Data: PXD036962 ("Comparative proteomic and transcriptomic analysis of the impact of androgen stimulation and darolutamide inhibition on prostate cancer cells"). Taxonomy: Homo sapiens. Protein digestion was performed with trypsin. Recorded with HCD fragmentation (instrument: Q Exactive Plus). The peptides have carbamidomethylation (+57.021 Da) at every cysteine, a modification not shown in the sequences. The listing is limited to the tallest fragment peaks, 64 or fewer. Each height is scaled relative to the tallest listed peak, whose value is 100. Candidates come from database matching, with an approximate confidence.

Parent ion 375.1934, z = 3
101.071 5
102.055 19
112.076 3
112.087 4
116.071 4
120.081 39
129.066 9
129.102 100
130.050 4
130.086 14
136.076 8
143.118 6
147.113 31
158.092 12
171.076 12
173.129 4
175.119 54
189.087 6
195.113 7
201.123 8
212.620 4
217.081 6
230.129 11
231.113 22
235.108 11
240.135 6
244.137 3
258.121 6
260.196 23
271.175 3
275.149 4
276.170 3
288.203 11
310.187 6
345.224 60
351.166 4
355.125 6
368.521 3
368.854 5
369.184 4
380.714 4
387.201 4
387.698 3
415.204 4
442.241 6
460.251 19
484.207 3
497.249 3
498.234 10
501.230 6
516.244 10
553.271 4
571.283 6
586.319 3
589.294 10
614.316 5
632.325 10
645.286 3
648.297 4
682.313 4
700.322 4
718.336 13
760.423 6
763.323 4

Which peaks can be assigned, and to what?
147.113 y1+ | 260.196 y2+ | 632.325 y5+ | 760.423 y6+ | 380.714 y6++ | 217.081 b2+ | 129.102 y1-H2O+ | 130.086 y1-NH3+ | 614.316 y5-H2O+ | 189.087 a2+ | 501.230 int(KEQD) | 101.071 imm(Q) | 102.055 imm(E) | 120.081 imm(F)

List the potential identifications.
TDFKEQDIK
Confidence: 0.99
Alternative assignments: none in contention

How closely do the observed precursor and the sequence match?
The error is +2.4 ppm, given a calculated m/z of 375.1925.